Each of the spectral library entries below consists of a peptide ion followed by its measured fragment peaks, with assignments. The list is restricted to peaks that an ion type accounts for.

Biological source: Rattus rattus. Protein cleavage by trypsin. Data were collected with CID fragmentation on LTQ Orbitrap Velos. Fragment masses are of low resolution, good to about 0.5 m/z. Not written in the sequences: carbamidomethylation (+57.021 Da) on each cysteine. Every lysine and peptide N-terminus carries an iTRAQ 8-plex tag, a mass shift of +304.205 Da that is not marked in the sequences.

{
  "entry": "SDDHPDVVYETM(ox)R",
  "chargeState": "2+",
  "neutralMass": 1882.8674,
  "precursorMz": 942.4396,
  "mzs": [392.33,423.33,489.33,507.30,508.35,604.41,622.38,623.38,715.45,731.47,741.43,759.50,760.55,814.48,913.60,914.67,953.63,971.54,972.54,1028.63,1042.66,1070.64,1071.67,1125.67,1126.63,1151.69,1169.72,1170.76,1244.69,1245.68,1262.73,1263.70,1332.82,1333.80,1377.70,1378.70,1461.93,1462.78],
  "intensities": [5.2,3.8,3.7,44.1,4.8,11.0,100.0,14.0,6.1,9.7,3.4,32.8,5.7,4.2,14.0,7.2,3.4,30.2,10.9,4.6,3.1,7.9,3.5,23.7,11.9,4.2,12.3,3.1,3.0,3.3,58.0,24.0,3.7,3.3,15.4,7.1,5.5,4.4],
  "label": ["b1+","y3+","b2-H2O+","b2+","b2+ M+1","b3-H2O+","b3+","b3+ M+1","y5+","a4+","b4-H2O+","b4+","b4+ M+1","y6+","y7+","y7+ M+1","b6-H2O+","b6+","b6+ M+1","y8+","a7+","b7+","b7+ M+1","y9+","y9+ M+1","b8-H2O+","b8+","b8+ M+1","y10-H2O+","y10-NH3+","y10+","y10+ M+1","b9+","b9+ M+1","y11+","y11+ M+1","b10+","b10+ M+1"]
}
Estimated probability: 99%

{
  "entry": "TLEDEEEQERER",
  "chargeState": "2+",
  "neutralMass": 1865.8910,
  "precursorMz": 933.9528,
  "mzs": [304.17,501.30,648.47,700.49,717.51,745.54,763.53,764.54,846.39,892.60,975.51,1021.55,1086.67,1087.66,1104.64,1105.52,1150.53,1219.59,1220.65,1407.80],
  "intensities": [9.2,8.7,12.4,10.2,13.2,8.3,100.0,17.0,10.7,14.8,10.6,10.1,22.4,12.1,63.8,19.6,24.7,12.0,9.1,12.6],
  "label": ["y2+","b2-H2O+","b3+","y5-NH3+","y5+","b4-H2O+","b4+","b4+ M+1","y6+","b5+","y7+","b6+","y8-H2O+","y8-H2O+ M+1","y8+","y8+ M+1","b7+","y9+","y9+ M+1","b9+"]
}
Estimated probability: 99%

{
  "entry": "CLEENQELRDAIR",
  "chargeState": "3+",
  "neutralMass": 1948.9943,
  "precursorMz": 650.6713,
  "mzs": [359.33,360.41,372.38,465.29,474.36,557.99,578.36,622.48,707.45,726.47,727.58,739.21,743.66,796.62,832.14,836.53,837.56,855.59,888.40,1207.60],
  "intensities": [57.6,9.1,21.6,27.6,17.4,52.8,22.3,64.8,32.0,16.9,8.9,13.1,48.7,100.0,42.7,26.8,10.9,11.7,21.8,13.3],
  "label": ["y3+","y3+ M+1","y6++ or y9+++","b1+","y4+","y9++","b2+","y10++","b3+","y6-NH3+","y6-NH3+ M+1","b9++","y12++ or y6+","b10++","b11++","b4+","b4+ M+1","y7-NH3+","b12++","b7+"]
}
Estimated probability: 99%

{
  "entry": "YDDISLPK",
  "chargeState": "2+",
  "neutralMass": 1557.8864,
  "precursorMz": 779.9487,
  "mzs": [451.36,468.40,530.39,548.45,549.46,583.32,584.38,661.55,662.55,698.39,699.45,730.52,748.66,749.64,811.62,812.45,861.68,862.61,880.53,881.46,898.73,899.61,959.77,976.72,977.72,993.68,994.67,1011.62,1012.67,1091.87],
  "intensities": [13.1,24.4,8.9,100.0,16.1,63.1,7.2,8.7,3.8,86.0,19.8,3.8,19.5,5.4,30.2,3.9,41.3,19.3,18.7,3.5,9.4,5.7,4.6,25.3,12.3,26.4,21.0,27.3,13.2,6.9],
  "label": ["y1+","b1+","y2-H2O+","y2+","y2+ M+1","b2+","b2+ M+1","y3+","y3+ M+1","b3+","b3+ M+1","y4-H2O+","y4+","y4+ M+1","b4+","b4+ M+1","y5+","y5+ M+1","b5-H2O+","b5-H2O+ M+1","b5+","b5+ M+1","y6-NH3+","y6+","y6+ M+1","b6-H2O+","b6-H2O+ M+1","b6+","b6+ M+1","y7+"]
}
Estimated probability: 99%